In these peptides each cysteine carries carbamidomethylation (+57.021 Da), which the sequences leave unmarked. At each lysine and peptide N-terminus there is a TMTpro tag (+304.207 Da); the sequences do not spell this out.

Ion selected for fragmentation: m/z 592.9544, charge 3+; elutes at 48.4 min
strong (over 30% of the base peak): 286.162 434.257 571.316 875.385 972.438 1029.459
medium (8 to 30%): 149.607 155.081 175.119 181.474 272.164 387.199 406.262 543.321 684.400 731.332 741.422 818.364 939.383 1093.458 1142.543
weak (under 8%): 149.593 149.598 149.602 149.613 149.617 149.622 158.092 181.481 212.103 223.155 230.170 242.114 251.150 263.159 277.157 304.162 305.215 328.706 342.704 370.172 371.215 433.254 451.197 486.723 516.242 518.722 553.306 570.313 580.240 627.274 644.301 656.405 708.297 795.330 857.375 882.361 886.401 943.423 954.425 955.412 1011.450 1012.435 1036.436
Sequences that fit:
1. EHLGPGSSQEM(+15.99)ER | almost certain, 99%
Modified residues: oxidation on M11
Monoisotopic mass: 1775.8433 Da
Mass error: -1.1 ppm
Share of listed intensity explained: 83%
Cleavages seen: 12 of 12
Protein match: Secretogranin-2 (Scg2, Q03517)
Protein's organism: Mus musculus
Observed mass: 1775.841 Da
Order taken from the database: none
Fragment assignments:
- 155.081: GP internal
- 158.092: y1-NH3
- 175.119: y1
- 212.103: GPG internal
- 223.155: HL-CO internal
- 242.114: PGS internal
- 251.150: HL internal
- 277.157: b2-H2O++
- 286.162: b2++
- 304.162: y2
- 305.215: whole tag
- 342.704: b3++
- 371.215: b4++
- 387.199: y3-CH4SO
- 406.262: a1
- 434.257: b1
- 451.197: y3
- 486.723: y9-CH4SO++
- 516.242: y4-CH4SO
- 518.722: y9++
- 543.321: a2
- 553.306: b2-H2O
- 571.316: b2
- 580.240: y4
- 644.301: y5-CH4SO
- 656.405: a3
- 684.400: b3
- 708.297: y5
- 731.332: y6-CH4SO
- 741.422: b4
- 795.330: y6
- 818.364: y7-CH4SO
- 875.385: y8-CH4SO
- 882.361: y7
- 939.383: y8
- 972.438: y9-CH4SO
- 1029.459: y10-CH4SO
- 1036.436: y9
- 1093.458: y10
- 1142.543: y11-CH4SO

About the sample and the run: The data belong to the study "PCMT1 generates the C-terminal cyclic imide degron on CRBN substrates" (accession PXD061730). Species listed for the study: Homo sapiens and Mus musculus. Conditions of this sample: run type: fraction series; material: hippocampus; tmt channels: wild type and Crbn knockout mice (4 each); fraction: 7. The proteins underwent trypsin digestion. Tandem mass spectra were obtained on Orbitrap Eclipse by means of HCD fragmentation.